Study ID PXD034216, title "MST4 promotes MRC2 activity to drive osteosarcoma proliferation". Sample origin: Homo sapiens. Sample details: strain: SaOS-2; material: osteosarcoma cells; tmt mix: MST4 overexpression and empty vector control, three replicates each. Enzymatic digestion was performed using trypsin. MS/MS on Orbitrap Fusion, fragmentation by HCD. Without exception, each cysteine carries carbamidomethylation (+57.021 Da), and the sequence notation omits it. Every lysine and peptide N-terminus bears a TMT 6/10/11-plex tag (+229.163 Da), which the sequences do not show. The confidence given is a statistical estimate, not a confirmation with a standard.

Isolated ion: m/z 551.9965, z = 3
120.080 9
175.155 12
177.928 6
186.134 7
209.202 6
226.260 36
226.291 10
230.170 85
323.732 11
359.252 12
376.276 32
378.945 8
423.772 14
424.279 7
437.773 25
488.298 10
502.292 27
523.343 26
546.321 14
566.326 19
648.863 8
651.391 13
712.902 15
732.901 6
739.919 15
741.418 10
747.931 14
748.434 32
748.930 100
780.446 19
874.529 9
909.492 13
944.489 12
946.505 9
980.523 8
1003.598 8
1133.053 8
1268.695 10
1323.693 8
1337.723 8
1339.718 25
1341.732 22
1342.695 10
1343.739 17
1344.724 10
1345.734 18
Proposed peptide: SKAEEQFK
Posterior probability: 99%
Modified residues: only the fixed ones | Formula: C66[13C]12H127N14[15N]3O21 | Calculated mass: 1652.9706 Da | Precursor mass error: -1.8 ppm | Matched intensity: 40% | Source protein: THO complex subunit 3 (THOC3, Q96J01) | Location: 175-182 | Observed mass: 1652.968 Da
Marked peaks: whole tag at 230.17, y1 at 376.28, b5(2+) at 502.29, y2 at 523.34, b4(2+) at 437.77, b6(2+) at 566.33, y4 at 780.45, precursor-17(3+) at 546.32, y5 at 909.49, y3 at 651.39, y1-17 at 359.25, b4 at 874.53, imm(F) at 120.08, y6 at 980.52, b5 at 1003.60